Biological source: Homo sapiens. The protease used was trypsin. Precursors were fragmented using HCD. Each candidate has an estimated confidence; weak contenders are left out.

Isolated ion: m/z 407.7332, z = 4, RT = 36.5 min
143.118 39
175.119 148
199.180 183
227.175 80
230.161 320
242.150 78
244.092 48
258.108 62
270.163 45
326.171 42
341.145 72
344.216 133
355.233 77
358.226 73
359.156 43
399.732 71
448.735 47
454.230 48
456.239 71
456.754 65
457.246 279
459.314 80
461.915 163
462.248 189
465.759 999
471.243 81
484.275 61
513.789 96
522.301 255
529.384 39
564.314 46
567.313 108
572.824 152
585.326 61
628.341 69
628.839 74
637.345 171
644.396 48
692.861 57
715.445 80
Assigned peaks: y1 175.119, a2 199.180, b2 227.175, y3++ 230.161, LQ internal 242.150, NE internal 244.092, QE internal 258.108, QET-H2O internal 341.145, y5++ 344.216, b3 355.233, QET internal 359.156, y6-H2O++ 399.732, y7-H2O++ 456.754, y7-NH3++ 457.246, y3 459.314, y7++ 465.759, b4 484.275, y8-NH3++ 513.789, y8++ 522.301, y9-NH3++ 564.314, b5-H2O 567.313, y9++ 572.824, b5 585.326, y10-H2O++ 628.341, y10-H2O++ isotope 628.839, y10++ 637.345, y11-NH3++ 692.861
Peptide call: ILQETLNELDKRR (firm)
PTMs: none
Formula: C69H122N22O23
Calculated monoisotopic mass: 1626.9053 Da
Explained intensity: 80%
Backbone bonds with an ion: 8 of 12
Observed mass: 1626.904 Da
Order taken from the database: N7-E8, L9-D10, K11-R12